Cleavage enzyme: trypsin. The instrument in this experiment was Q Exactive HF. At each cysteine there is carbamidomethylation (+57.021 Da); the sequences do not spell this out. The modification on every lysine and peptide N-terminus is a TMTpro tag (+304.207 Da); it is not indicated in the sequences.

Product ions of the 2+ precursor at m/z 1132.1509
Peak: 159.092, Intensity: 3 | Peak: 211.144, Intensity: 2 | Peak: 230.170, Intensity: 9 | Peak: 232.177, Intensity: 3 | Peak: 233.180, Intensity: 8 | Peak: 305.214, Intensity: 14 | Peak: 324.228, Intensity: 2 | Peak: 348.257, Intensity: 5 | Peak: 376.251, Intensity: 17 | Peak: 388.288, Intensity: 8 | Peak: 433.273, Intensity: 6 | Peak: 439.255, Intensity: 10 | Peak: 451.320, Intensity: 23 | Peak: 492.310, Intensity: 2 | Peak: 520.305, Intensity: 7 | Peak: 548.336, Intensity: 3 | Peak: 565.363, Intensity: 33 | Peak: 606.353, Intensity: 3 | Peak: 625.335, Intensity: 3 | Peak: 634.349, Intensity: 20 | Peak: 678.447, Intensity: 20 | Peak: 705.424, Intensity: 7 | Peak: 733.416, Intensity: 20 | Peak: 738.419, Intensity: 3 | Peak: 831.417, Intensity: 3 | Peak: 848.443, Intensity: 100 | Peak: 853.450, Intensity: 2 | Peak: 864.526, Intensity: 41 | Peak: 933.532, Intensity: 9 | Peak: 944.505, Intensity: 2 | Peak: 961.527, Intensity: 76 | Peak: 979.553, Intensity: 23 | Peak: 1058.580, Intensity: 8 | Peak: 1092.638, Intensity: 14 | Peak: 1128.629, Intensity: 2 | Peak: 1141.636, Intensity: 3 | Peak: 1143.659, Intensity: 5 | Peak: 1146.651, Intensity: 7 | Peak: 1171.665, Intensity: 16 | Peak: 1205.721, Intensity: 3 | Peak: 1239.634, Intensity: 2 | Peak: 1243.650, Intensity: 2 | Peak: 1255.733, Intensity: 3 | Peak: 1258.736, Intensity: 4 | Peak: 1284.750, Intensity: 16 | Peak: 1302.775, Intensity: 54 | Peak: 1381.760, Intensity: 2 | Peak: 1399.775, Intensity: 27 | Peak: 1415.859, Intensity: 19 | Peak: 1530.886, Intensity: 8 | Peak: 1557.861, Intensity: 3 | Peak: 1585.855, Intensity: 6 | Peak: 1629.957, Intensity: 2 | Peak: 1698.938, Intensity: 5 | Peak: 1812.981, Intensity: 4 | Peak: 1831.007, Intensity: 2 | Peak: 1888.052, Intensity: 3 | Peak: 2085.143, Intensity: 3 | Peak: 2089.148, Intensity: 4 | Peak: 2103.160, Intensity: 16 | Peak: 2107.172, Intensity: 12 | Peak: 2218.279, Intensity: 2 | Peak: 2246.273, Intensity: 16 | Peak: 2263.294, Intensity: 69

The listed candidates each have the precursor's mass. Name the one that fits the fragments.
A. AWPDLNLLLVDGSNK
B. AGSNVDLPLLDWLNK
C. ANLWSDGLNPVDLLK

Option B.

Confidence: 0.99
Peak assignments:
159.09 → imm. W
211.14 → int(LP)
305.21 → whole tag
324.23 → int(LPL)
348.26 → a1
376.25 → b1
433.27 → b2
439.26 → int(DLPL)
451.32 → y1
492.31 → a3
520.31 → b3
548.34 → y2-NH3
565.36 → y2
606.35 → a4
625.34 → int(PLLDW)
634.35 → b4
678.45 → y3
705.42 → a5
733.42 → b5
738.42 → int(PLLDWL)
831.42 → b6-NH3
848.44 → b6
864.53 → y4
933.53 → a7
944.51 → b7-NH3
961.53 → b7
979.55 → y5
1058.58 → b8
1092.64 → y6
1171.67 → b9
1205.72 → y7
1284.75 → b10
1302.78 → y8
1381.76 → b11-H2O
1399.78 → b11
1415.86 → y9
1530.89 → y10
1557.86 → a12
1585.86 → b12
1629.96 → y11
1698.94 → b13
1812.98 → b14
1888.05 → y14
2263.29 → prec